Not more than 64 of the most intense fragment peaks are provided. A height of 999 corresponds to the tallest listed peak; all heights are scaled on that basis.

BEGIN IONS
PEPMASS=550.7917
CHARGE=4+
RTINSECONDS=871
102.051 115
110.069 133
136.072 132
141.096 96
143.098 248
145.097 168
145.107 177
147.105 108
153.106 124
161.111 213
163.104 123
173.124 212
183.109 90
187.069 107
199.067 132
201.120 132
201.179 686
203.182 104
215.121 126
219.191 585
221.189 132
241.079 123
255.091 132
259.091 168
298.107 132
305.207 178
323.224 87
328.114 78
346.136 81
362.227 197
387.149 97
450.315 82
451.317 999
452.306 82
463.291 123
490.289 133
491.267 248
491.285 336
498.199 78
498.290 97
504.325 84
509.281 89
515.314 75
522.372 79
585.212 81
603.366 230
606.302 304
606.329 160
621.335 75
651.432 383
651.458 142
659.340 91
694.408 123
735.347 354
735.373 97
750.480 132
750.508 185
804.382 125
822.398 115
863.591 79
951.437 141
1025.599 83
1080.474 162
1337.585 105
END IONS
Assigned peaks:
451.317 y(1)
651.432 y(3)
750.508 y(4)
863.591 y(5)
362.227 b(1)
491.285 b(2)
606.302 b(3)
735.347 b(4)
951.437 b(6)
1080.474 b(7)
804.382 b(5)-H2O
Proposed sequence: [+304.2054]-GEN[+0.9840]ESEEQGAIVTVK[+304.2054] at M+1
Posterior probability: 80%
Other contenders: [+304.2054]-GEN[+0.9840]ESEEQ[+0.9840]GAIVTVK[+304.2054] (prob. 5%)
Either deamidation, or the instrument picked a heavier isotope.

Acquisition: Sample species: Arachis hypogaea. The digesting enzyme was trypsin. Spectra were acquired on TripleTOF 5600.